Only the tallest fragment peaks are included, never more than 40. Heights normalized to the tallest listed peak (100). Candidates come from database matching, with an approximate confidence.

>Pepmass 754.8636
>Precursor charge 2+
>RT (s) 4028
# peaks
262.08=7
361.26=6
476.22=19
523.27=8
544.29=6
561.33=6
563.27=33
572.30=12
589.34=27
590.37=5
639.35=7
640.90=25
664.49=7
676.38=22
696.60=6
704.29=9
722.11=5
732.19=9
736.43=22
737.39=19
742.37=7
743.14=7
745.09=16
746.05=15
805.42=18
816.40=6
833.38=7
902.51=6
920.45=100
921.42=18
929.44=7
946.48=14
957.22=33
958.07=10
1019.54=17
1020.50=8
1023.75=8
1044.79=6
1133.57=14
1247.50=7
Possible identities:
- LDFNVDELSDVSR (0.99)
Modified residues: none
Calculated mass: 1507.7155 Da
Share of listed intensity explained: 67%
Cleavages seen: 10 of 12
Protein match: DNA helicase (CD630_31490, Q184Y6)
Protein's organism: Clostridioides difficile
Stretches of unproven order: L1-D2, S12-R13
Marked peaks: y_2 (262.08), y_3 (361.26), y_4 (476.22), a_5 (561.33), y_5 (563.27), b_5-NH3 (572.30), b_5 (589.34), b_5 13C (590.37), y_11(2+) (640.90), y_6 (676.38), b_6 (704.29), y_7 (805.42), b_7-NH3 (816.40), b_7 (833.38), y_8-H2O (902.51), y_8 (920.45), y_8 13C (921.42), b_8-NH3 (929.44), b_8 (946.48), y_9 (1019.54), y_9 13C (1020.50), y_10 (1133.57), b_11 (1247.50)

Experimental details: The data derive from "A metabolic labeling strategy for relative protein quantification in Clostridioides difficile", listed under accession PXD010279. Source species: Clostridioides difficile 630. Cytosolic protein from sonicated cells, 14N sample mixed 1:1 with 15N heavy standard, SDS-PAGE with 10 gel slices, in-gel trypsin digestion, iRT peptides; nanoLC C18 80 min gradient, LTQ Orbitrap Velos Pro, top-20 DDA. Experimental condition: strain: 630Δerm; material: cells; extract: cytosolic protein fraction; medium: brain heart infusion (BHI) complex medium; time: late exponential phase; internal standard: 15N-labelled cells grown on 15N-CDCM. Cleaved with trypsin. Mass spectrometer: LTQ Orbitrap Velos. Fragmentation method: CID. Fragments were measured at unit resolution, so match them within 0.5 m/z.